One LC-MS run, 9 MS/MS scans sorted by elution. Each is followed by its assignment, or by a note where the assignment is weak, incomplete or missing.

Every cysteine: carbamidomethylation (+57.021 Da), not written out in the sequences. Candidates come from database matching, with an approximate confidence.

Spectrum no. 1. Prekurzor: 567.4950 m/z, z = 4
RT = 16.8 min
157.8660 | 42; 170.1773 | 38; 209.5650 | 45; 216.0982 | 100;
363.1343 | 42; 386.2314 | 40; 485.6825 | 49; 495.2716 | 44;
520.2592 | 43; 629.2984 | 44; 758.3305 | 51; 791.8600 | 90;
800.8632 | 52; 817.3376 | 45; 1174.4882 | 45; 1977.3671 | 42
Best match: NETNKDDIYGMNNEDEHTK (prob. 60%)
Explained peaks: 216.10 (a(2)), 758.33 (y(6)), 1174.49 (y(10)), 817.34 (b(7)), 629.30 (y(5))

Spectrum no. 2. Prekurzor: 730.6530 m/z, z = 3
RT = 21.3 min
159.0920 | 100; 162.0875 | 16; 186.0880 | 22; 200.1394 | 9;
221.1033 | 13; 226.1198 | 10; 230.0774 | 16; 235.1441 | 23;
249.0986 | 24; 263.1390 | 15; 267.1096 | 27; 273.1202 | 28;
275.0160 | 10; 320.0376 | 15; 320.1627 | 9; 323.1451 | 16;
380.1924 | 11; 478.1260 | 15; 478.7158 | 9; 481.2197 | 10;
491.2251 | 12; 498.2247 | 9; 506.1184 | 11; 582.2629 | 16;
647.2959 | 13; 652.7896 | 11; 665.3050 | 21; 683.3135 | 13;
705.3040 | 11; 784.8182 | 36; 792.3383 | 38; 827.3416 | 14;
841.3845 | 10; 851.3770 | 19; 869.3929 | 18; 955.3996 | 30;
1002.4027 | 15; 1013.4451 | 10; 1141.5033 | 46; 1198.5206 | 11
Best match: EHLEIPQSEYHCQCTMK (prob. 60%)
Explained peaks: 784.82 (y(12)^2), 267.11 (b(2)), 249.10 (b(2)-H2O), 491.23 (b(4)-H2O), 380.19 (b(3))

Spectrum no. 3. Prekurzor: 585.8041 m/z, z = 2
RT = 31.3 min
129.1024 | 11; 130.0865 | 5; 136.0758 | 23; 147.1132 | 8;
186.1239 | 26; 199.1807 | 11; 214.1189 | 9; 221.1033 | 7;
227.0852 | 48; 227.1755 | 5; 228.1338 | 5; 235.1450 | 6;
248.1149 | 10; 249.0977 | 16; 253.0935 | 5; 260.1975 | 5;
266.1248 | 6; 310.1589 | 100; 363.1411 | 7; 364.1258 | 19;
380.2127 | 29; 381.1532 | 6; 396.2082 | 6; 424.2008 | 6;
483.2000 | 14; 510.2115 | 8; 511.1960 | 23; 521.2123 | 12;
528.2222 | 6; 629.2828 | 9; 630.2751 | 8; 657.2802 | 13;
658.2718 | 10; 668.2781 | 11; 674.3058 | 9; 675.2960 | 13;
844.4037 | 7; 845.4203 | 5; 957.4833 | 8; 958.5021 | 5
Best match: NVIFCNYLK (prob. 99%)
Calculated monoisotopic mass: 1169.5903 Da
Order taken from the database: N1-V2, F4-Y7
Explained peaks: 186.12 (a(2)), 136.08 (Y immonium), 129.10 (y(1)-H2O), 214.12 (b(2)), 957.48 (y(7)), 147.11 (y(1)), 844.40 (y(6)), 130.09 (y(1)-NH3), 260.20 (y(2))

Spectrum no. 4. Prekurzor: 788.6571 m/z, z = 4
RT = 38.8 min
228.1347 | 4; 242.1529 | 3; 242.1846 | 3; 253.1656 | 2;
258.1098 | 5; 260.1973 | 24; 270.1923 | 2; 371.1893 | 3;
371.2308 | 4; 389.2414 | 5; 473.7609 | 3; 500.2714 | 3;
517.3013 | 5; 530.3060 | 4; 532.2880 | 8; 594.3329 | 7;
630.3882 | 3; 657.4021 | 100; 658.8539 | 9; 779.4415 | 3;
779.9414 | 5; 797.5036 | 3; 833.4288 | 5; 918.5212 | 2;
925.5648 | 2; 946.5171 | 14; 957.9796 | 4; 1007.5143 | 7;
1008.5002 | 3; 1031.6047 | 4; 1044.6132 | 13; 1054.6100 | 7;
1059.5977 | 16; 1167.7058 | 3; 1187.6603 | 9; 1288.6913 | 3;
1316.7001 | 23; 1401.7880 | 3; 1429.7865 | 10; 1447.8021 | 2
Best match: ININDLNNNIVDVNNSIHNIEKEDIFK (prob. 60%)
Explained peaks: 1007.51 (y(17)^2), 957.98 (y(16)^2), 228.13 (b(2)), 779.44 (y(6))

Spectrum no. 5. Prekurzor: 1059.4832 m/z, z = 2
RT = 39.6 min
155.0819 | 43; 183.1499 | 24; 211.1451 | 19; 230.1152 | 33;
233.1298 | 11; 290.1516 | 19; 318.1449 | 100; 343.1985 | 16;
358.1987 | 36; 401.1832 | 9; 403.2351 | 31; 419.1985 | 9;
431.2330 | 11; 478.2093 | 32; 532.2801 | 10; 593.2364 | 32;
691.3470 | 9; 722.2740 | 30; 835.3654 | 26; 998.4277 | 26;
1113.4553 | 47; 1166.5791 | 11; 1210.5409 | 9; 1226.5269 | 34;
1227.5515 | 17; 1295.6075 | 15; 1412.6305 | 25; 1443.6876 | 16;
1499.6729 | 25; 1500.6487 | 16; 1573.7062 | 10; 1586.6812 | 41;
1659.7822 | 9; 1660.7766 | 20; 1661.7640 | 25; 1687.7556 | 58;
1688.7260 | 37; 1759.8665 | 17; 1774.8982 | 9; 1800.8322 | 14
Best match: GPYITSSWIDYLEDCGNK (prob. 99%)
Calculated monoisotopic mass: 2116.9412 Da
Order taken from the database: G1-P2, C15-K18
Explained peaks: 318.14 (b(3)), 1687.76 (y(14)), 1113.46 (y(9)), 155.08 (b(2)), 1586.68 (y(13)), 1226.53 (y(10)), 478.21 (y(4)), 593.24 (y(5)), 403.24 (a(4)), 722.27 (y(6)), 998.43 (y(8)), 835.37 (y(7)), 1499.67 (y(12)), 1412.63 (y(11)), 290.15 (a(3)), 1800.83 (y(15)), 431.23 (b(4)), 532.28 (b(5))

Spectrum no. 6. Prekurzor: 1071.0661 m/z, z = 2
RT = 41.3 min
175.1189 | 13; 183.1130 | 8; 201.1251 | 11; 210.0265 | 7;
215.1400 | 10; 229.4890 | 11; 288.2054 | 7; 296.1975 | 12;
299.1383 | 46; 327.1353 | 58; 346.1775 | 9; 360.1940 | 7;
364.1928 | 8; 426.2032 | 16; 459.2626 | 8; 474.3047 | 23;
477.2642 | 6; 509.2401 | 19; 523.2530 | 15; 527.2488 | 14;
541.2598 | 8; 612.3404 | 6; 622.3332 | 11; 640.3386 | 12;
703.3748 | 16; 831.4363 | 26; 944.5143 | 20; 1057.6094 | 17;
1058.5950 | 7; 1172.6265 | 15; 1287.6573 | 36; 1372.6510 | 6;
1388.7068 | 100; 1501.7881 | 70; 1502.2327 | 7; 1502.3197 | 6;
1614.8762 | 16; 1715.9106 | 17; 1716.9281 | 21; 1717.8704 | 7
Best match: YYVTLITDDLIQNDSVIR (prob. 99%)
Calculated monoisotopic mass: 2140.1052 Da
Order taken from the database: N13-D14, S15-V16
Explained peaks: 1388.71 (y(12)), 1501.79 (y(13)), 327.14 (b(2)), 299.14 (a(2)), 1287.66 (y(11)), 831.44 (y(7)), 474.30 (y(4)), 1716.93 (y(15) 13C), 944.51 (y(8)), 509.24 (b(4)-H2O), 1715.91 (y(15)), 1057.61 (y(9)), 703.37 (y(6)), 426.20 (b(3)), 1614.88 (y(14)), 1172.63 (y(10)), 527.25 (b(4)), 175.12 (y(1)), 640.34 (b(5)), 622.33 (b(5)-H2O), 201.13 (int(VT)), 215.14 (int(TL)), 183.11 (int(VT-H2O)), 288.21 (y(2)), 612.34 (a(5))

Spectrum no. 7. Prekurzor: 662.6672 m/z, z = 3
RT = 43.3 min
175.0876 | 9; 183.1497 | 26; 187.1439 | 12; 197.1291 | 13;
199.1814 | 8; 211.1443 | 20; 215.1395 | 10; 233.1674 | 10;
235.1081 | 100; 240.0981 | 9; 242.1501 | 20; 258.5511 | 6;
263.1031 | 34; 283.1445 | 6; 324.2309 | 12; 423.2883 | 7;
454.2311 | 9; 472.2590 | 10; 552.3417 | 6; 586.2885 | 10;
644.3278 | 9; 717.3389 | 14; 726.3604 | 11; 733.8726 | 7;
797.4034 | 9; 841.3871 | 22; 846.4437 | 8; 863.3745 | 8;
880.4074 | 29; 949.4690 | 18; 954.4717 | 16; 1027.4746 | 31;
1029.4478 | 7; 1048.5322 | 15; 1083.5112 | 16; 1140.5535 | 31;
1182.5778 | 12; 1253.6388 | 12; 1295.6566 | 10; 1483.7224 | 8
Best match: DFLQQTILFYMNHSTK (prob. 99%)
Calculated monoisotopic mass: 1984.9717 Da
Order taken from the database: D1-F2, L3-T6, H13-K16
Explained peaks: 235.11 (a(2)), 263.10 (b(2)), 1027.47 (y(8)), 1140.55 (y(9)), 880.41 (y(7)), 242.15 (int(LQ)), 717.34 (y(6)), 197.13 (int(TI-H2O)), 1253.64 (y(10)), 187.14 (int(TI-CO)), 586.29 (y(5)), 215.14 (int(TI)), 472.26 (y(4)), 797.40 (y(13)-NH3^2), 846.44 (b(7)), 863.37 (y(7)-NH3)

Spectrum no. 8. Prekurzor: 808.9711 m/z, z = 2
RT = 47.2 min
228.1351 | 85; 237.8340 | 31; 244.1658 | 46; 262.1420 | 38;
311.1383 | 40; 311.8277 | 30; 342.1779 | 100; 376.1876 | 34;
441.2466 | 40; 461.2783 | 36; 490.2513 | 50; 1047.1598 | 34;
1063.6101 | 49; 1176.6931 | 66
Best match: INNVLLSFLIIDDK (prob. 90%)
Calculated monoisotopic mass: 1615.9185 Da
Order taken from the database: I1-N2, L6-I10, I11-D12, D13-K14
Explained peaks: 342.18 (b(3)), 228.14 (b(2)), 1176.69 (y(10)), 490.25 (y(4)), 1063.61 (y(9)), 441.25 (b(4)), 262.14 (y(2)), 461.28 (int(LLSF))

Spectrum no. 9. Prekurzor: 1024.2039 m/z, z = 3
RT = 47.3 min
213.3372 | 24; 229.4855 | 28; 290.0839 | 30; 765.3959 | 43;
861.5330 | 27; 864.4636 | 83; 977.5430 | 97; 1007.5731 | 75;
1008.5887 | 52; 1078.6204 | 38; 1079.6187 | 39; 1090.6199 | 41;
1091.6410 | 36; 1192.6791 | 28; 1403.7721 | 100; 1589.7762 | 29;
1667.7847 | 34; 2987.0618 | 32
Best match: TDILHNAVILCESSNPDLAFEALSIISK (prob. 90%)
Calculated monoisotopic mass: 3069.5693 Da
Order taken from the database: T1-A7, C11-N15, P16-L18, F20-K28
Explained peaks: 1403.77 (y(13)), 977.54 (b(9)), 864.46 (b(8)), 1007.57 (y(9)), 765.40 (b(7)), 1090.62 (b(10)), 1079.62 (y(10) 13C), 1078.62 (y(10)), 1667.78 (b(15))

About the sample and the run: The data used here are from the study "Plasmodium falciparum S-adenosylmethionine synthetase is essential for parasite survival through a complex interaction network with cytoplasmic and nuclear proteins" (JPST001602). Experimental condition: organism: Plasmodium falciparum; strain: NF54; extract: streptavidin pull-down of biotinylated proteins; method: nanoLC-MS/MS Orbitrap Exploris 480 DDA positive mode. Digestion protease: trypsin. These are HCD spectra.